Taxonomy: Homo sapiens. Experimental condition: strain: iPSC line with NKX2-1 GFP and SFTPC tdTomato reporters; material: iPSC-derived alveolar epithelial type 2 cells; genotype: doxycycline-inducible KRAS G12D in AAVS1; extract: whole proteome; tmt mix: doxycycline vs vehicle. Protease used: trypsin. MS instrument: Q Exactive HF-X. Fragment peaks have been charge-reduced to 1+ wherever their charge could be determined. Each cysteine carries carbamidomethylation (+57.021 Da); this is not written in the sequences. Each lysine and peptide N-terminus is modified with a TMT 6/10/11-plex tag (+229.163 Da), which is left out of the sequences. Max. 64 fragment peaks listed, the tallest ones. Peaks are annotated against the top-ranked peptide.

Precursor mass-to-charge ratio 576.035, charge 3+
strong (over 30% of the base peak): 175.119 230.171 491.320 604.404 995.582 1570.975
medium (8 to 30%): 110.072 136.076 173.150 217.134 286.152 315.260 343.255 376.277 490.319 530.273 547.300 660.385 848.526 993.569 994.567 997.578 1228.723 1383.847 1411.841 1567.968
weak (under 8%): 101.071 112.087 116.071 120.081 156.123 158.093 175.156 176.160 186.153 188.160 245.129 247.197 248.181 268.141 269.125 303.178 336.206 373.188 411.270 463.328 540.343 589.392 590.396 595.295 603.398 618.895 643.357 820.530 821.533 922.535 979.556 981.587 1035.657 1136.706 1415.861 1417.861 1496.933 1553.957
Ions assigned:
376.277,y1
618.895,y7^2
1383.847,y8
343.255,b1
490.319,b2
603.398,b3
993.569,b7
315.260,a1
120.081,imm(F)
230.171,cleaved tag
Proposed peptide: LFIGM(ox)VSKK
Probability correct: 0.70
Runners-up: IFVTTKNSK selected as M+1 (0.10)
More than one sequence is compatible with the scan.